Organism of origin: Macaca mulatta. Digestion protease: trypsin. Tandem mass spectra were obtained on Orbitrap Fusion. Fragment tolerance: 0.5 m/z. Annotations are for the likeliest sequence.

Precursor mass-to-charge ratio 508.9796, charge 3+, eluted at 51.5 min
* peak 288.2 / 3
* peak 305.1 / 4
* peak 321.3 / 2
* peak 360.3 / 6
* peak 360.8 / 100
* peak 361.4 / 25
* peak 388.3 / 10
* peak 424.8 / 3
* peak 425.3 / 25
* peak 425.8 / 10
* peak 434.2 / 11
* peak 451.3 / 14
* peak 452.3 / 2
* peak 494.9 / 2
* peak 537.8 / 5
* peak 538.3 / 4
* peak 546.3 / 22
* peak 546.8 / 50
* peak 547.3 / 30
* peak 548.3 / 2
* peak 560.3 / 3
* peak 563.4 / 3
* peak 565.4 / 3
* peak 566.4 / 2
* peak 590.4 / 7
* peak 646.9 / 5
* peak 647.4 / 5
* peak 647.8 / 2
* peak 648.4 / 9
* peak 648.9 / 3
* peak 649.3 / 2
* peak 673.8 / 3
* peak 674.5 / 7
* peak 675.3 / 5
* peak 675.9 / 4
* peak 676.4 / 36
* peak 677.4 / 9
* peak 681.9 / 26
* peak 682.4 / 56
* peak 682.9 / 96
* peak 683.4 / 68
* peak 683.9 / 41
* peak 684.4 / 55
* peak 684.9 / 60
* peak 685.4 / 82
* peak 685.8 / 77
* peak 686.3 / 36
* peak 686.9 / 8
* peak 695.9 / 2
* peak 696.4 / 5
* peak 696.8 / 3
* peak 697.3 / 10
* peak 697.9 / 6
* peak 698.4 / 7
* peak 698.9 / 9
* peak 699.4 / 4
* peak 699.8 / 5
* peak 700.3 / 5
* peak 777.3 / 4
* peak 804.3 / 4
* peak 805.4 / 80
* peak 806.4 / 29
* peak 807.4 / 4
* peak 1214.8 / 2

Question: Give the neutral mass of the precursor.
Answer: The m/z less the proton mass (1.00728), all multiplied by 3, is 1523.917 Da.

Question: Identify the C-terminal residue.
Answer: K = lysine.

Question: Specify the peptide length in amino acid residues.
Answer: It has 7 residues.

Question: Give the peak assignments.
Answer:
y1 +K(+304.21)	451.3
y3^2 +IR	360.8
y4^2 +E	425.3
y6^2 +LE	546.8
b1 +(+304.21)-E	434.2
b2 +L	547.3
b3 +E	676.4
b4 +E	805.4
y2-NH3	590.4
a3	648.4
y1 13C	452.3
b2 13C	548.3
b3 13C	677.4
b4 13C	806.4

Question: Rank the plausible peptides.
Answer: (+304.21)-ELEEIRK(+304.21)
How sure: 90%
Not ruled out: none close

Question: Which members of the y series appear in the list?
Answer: y1, y3, y4 and y6.

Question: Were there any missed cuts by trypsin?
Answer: Number missed: 1, directly after R6.